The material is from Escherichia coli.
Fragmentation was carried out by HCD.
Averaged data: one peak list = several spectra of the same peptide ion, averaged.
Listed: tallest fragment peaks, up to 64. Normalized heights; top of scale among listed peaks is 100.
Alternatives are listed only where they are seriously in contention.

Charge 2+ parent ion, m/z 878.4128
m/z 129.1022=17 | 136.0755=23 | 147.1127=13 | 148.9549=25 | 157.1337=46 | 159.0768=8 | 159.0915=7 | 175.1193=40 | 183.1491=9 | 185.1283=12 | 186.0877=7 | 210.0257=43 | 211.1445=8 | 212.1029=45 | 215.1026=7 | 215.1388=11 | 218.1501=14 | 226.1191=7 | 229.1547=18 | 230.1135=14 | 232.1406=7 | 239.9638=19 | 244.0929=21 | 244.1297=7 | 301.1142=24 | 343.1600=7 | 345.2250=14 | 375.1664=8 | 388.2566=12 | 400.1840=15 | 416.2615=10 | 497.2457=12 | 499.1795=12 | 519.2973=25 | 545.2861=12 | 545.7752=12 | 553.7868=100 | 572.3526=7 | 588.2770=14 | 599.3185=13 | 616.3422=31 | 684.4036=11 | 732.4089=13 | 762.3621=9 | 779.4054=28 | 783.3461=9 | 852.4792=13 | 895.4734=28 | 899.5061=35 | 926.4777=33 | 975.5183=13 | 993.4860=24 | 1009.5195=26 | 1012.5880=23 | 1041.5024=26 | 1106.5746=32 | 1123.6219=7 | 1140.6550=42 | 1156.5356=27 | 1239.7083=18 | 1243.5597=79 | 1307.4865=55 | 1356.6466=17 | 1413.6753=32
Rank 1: VDQGLSDDFYAEQLR (confidence 0.99)
Modified residues: none | Intensity explained: 30% | From protein: S-formylglutathione hydrolase FrmB (frmB, P51025)
Fragment ions: Imm-Y 136.0755, y1 175.1193, b2 215.1026, int(DQG) 301.1142, b3 343.1600, b4 400.1840, y3 416.2615, y5-NH3 599.3185, y5 616.3422, y6 779.4054, y7 926.4777, y8 1041.5024, y9 1156.5356, y10 1243.5597, y11 1356.6466, y12 1413.6753